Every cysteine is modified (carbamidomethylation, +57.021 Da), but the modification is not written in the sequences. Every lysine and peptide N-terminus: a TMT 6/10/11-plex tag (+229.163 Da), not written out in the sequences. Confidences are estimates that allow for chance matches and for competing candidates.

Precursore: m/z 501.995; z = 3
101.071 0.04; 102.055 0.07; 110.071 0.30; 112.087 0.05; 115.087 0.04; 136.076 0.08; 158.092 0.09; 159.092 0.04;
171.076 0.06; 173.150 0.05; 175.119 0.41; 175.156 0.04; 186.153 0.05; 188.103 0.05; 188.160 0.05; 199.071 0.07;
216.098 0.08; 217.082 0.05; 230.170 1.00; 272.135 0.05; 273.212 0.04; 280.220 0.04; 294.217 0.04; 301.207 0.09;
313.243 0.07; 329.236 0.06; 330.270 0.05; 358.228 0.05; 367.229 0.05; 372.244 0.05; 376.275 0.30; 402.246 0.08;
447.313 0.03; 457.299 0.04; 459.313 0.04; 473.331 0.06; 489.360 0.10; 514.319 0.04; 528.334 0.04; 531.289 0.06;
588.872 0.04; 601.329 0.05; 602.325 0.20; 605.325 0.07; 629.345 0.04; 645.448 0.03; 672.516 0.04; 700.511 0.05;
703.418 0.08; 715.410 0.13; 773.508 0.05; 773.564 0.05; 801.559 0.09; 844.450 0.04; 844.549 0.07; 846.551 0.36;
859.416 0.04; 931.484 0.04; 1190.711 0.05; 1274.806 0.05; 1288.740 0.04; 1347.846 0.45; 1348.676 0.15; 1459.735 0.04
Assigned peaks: 376.28 -> y1 +K, 703.42 -> y4 +PTE, 294.22 -> b1++ +K, 700.51 -> b2 +L, 801.56 -> b3 +T, 672.52 -> a2, 773.56 -> a3, 102.06 -> imm. E, 230.17 -> whole tag
Peptide call: KLTPTEK, 85%; else something unlisted, 15%
PTMs: only the fixed ones; Formula: C60[13C]12H125N12[15N]3O18; Intensity explained: 28%; Cleavages seen: 4 of 6; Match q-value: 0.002; Protein: Pleckstrin homology domain-containing family O member 1 (PLEKHO1, Q53GL0); Protein positions: 260-266; Precursor neutral mass: 1502.963 Da; Residues whose order the peaks leave open: P4-E6

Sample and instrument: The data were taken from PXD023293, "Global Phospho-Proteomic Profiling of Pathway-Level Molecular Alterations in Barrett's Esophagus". Sampled organism(s): Homo sapiens. Pilot study mapping proteome and phosphoproteome changes in Barrett's esophagus lesions versus paired adjacent normal squamous tissue and biopsies from non-Barrett's patients. Two cohorts of ten biopsies each (discovery, deeply fractionated; validation, shallow) were TMT-multiplexed, with phosphopeptide enrichment. Recorded for this sample: material: esophageal biopsy; multiplexed: Barrett's esophagus, paired adjacent normal and non-Barrett's control biopsies. Proteins were proteolysed with trypsin. The instrument was Q Exactive HF-X. Fragment m/z values are singly charged equivalents where a charge could be assigned, and as recorded otherwise.